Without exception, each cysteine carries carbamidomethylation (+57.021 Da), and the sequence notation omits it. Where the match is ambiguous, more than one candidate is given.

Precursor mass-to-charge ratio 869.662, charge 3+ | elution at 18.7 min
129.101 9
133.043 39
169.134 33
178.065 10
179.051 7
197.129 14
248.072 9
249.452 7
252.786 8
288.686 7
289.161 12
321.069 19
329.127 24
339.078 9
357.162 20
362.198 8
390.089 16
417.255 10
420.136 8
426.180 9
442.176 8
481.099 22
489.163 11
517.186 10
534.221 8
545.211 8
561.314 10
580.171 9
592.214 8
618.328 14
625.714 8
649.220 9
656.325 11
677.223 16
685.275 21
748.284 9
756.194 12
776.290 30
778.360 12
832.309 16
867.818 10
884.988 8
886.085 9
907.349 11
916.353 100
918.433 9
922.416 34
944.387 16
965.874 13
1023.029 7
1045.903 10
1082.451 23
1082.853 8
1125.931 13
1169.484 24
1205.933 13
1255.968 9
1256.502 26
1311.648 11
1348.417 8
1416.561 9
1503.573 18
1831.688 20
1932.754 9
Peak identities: imm(C(cam)) = 133.043, a2 = 169.134, b2 = 197.129, int CS = 248.072, y3 = 289.161, int CC = 321.069, int PAC = 329.127, b3 = 357.162, y4 = 417.255, int VCC = 420.136, int CCC = 481.099, b4 = 517.186, y6 = 561.314, int VCCC = 580.171, y7 = 618.328, b5 = 677.223, b6 = 776.290, y8 = 778.360, y16(2+) = 832.309, y17(2+) = 867.818, y18-H2O(2+) = 907.349, y18(2+) = 916.353, y10 = 922.416, b8 = 944.387, y19(2+) = 965.874, y20(2+) = 1045.903, y11 = 1082.451, y21(2+) = 1125.931, y12 = 1169.484, y22(2+) = 1205.933, y13 = 1256.502, y14 = 1416.561, y15 = 1503.573, y18 = 1831.688
Ranked matches:
#1 PVCCCVPACSCSSCGSCGGSKGGR (confidence 99%)
Bond coverage: 18 of 23
Order taken from the database: P1-V2, G15-S16, G19-S20, G22-R24

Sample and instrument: Sample details: run type: standard. Fragmented by HCD. These are synthetic peptides, not a digest.